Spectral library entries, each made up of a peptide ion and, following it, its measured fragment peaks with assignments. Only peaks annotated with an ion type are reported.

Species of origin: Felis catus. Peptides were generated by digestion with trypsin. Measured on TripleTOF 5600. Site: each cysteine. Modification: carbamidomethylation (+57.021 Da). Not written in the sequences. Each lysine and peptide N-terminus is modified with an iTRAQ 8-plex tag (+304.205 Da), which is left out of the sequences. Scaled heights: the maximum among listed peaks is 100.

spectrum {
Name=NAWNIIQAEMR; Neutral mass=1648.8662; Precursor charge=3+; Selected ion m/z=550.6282
mz  I [%]  ion
158.094  13  y1-NH3
159.090  84  Imm-W
175.119  29  y1
200.102  6  internal-QA
242.147  8  internal-IQ
305.210  8  whole tag
306.159  30  y2
311.134  6  internal-QAE-H2O
329.142  10  internal-QAE
391.260  9  a1
419.253  100  b1
435.194  6  y3
462.293  31  a2
490.284  85  b2
506.234  17  y4
616.280  11  y5-H2O
617.270  20  y5-NH3
634.299  30  y5
648.384  10  a3
676.363  15  b3
747.371  30  y6
790.418  54  b4
860.454  10  y7
974.506  10  y8
}
Confidence in the match: high, 99%

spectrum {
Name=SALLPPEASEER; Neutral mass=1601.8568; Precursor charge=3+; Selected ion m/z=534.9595
mz  I [%]  ion
158.093  9  y1-NH3
175.120  36  y1
227.102  23  internal-PE
298.139  14  internal-PEA
304.161  24  y2
392.241  43  b1
435.293  24  a2
445.269  20  b2-H2O
463.279  100  b2
520.234  9  y4
548.372  25  a3
558.359  5  b3-H2O
574.254  6  y5-NH3
576.364  71  b3
591.274  33  y5
689.444  12  b4
702.308  14  y6-H2O
720.321  35  y6
800.348  5  y7-NH3
817.367  62  y7
896.414  6  y8-H2O
914.424  50  y8
}
Confidence in the match: high, 99%

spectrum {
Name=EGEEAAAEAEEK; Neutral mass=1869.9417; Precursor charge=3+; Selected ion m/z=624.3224
mz  I [%]  ion
434.250  95  b1
451.307  62  y1
562.350  24  y2-H2O
580.350  81  y2
620.320  49  b3
709.411  23  y3
721.359  27  a4
749.354  54  b4
780.431  24  y4
820.410  24  b5
891.424  35  b6
891.452  43  y5-H2O
892.434  100  y5-NH3
963.465  35  y6-NH3
980.532  26  y6
}
Confidence in the match: high, 99%

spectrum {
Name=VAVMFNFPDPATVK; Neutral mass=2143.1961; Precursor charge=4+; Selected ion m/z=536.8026
mz  I [%]  ion
305.210  15  whole tag
376.292  16  a1
404.278  72  b1
447.332  16  a2
451.316  91  y1
475.317  100  b2
546.382  18  a3
550.391  22  y2
574.396  23  b3
677.429  13  a4
705.437  29  b4
722.457  9  y4
819.514  11  y5
966.538  25  b6
}
Confidence in the match: high, 99%

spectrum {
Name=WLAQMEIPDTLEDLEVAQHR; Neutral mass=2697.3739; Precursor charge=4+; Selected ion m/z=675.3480
mz  I [%]  ion
175.121  58  y1
296.129  65  internal-PDT-H2O
305.216  42  whole tag
314.137  42  internal-PDT
440.241  26  y3
463.288  61  a1
491.288  100  b1
511.277  55  y4
604.381  92  b2
610.336  70  y5
739.389  50  y6
803.480  74  b4
967.516  47  y8
1063.542  37  b6
1078.520  32  y9-H2O
1310.668  38  y11
}
Confidence in the match: high, 99%

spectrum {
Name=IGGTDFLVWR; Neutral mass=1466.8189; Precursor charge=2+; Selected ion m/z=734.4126
mz  I [%]  ion
175.119  57  y1
418.302  51  b1
720.426  51  y5
748.401  29  b5
835.450  17  y6
1008.574  60  b7
1050.552  100  y9
}
Confidence in the match: high, 99%